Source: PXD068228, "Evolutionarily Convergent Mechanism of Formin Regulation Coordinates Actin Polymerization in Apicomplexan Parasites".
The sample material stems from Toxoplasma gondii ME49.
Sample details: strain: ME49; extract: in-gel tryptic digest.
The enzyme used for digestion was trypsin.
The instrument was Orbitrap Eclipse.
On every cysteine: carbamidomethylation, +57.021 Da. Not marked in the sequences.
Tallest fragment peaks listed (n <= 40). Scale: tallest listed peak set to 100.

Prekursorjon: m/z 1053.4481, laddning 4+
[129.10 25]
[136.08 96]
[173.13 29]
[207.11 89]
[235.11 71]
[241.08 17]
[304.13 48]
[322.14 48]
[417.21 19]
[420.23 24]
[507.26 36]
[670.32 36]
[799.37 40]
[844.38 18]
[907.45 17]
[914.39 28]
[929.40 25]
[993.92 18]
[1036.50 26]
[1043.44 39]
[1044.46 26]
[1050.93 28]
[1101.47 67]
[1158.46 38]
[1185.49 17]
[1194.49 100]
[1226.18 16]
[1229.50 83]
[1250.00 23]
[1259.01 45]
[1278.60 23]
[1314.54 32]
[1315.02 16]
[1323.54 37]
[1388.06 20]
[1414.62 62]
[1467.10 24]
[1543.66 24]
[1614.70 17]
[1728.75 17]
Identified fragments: y3 +CLK = 420.23; y4 +S = 507.26; y5 +Y = 670.32; y6 +E = 799.37; y7 +D = 914.39; y8 +E = 1043.44; y9 +D = 1158.46; y10 +A = 1229.50; y12 +GK = 1414.62; y13 +E = 1543.66; y14 +A = 1614.70; y15 +N = 1728.75; y16(2+) +E = 929.40; y17(2+) +E = 993.92; y18(2+) +N = 1050.93; y19(2+) +T = 1101.47; y21(2+) +GE = 1194.49; y22(2+) +E = 1259.01; y23(2+) +E = 1323.54; y24(2+) +E = 1388.06; y26(2+) +GT = 1467.10; b2 +YA = 235.11; b3 +S = 322.14; b8 = 907.45; b9 +E = 1036.50; b12 +GGQ = 1278.60; y1-H2O = 129.10; y21-H2O(2+) = 1185.49; y22-H2O(2+) = 1250.00; y23-H2O(2+) = 1314.54; y23-NH3(2+) = 1315.02; b3-H2O = 304.13; b4-H2O = 417.21; a2 = 207.11; imm Y = 136.08
Peptide: YASITDKQEGGQGTEEEGETNEENAEGKADEDEYSCLK, 99%
Elemental formula: C170H260N46O77S; Monoisotopic mass: 4209.7564 Da; Precursor mass error: +1.6 ppm; Bonds covered: 25 of 37; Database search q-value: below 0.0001; Organism: Toxoplasma gondii; Observed mass: 4209.763 Da; Order not fixed by the main ion series: Y1-A2, I4-Q8, G10-Q12, G13-T14, G18-E19, G27-K28, C36-K38